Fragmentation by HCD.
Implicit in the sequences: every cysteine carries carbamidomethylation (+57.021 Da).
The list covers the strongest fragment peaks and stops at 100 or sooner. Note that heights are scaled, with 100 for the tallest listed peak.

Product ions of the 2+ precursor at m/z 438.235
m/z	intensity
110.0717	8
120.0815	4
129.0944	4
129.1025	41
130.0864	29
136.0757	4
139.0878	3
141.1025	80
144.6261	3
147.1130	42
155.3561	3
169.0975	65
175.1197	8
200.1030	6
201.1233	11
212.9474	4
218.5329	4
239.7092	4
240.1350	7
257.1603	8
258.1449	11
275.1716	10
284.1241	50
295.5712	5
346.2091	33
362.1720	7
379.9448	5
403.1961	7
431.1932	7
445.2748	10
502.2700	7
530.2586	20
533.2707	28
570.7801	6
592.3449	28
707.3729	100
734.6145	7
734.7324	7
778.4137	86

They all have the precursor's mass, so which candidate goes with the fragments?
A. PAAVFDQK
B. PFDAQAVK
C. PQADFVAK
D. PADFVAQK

D - PADFVAQK. Compare the matched b and y ions: 6 for A, 4 for B, 2 for C and 11 for D.

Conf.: confident
Explained peaks:
m/z 147.11: y1
m/z 275.17: y2
m/z 346.21: y3
m/z 445.27: y4
m/z 592.34: y5
m/z 707.37: y6
m/z 778.41: y7
m/z 169.10: b2
m/z 284.12: b3
m/z 431.19: b4
m/z 530.26: b5
m/z 129.10: y1-H2O
m/z 130.09: y1-NH3
m/z 257.16: y2-H2O
m/z 258.14: y2-NH3
m/z 141.10: a2
m/z 403.20: a4
m/z 502.27: a5
m/z 200.10: AQ internal
m/z 362.17: DFV internal
m/z 120.08: immonium F